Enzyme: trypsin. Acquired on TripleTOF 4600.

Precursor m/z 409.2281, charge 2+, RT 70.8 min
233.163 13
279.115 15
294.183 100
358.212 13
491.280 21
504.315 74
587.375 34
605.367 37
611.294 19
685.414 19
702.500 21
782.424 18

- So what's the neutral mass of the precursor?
  The m/z less the proton mass (1.00728), all multiplied by 2, is 816.442 Da.

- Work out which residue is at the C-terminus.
  Lysine [K].

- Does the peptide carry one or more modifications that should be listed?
  No modifications to list.

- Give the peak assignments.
  y2 294.183, y4 504.315, y5 605.367, int(PLF) 358.212

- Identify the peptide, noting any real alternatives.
  DPTPLFK
Reliability: 98%

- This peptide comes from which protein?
  Large ribosomal subunit protein bL28m (mrpl28, Q68EV6), residues 222 to 228; number of other genes with the same peptide: 1.

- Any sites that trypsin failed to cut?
  Missed cleavages: none.

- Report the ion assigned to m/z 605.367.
  At m/z 605.367: y5, corresponding to the last 5 residues (TPLFK), charge 1+.

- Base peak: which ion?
  At m/z 294.183 the ion is y2, which denotes the last 2 residues (FK), charge 1+.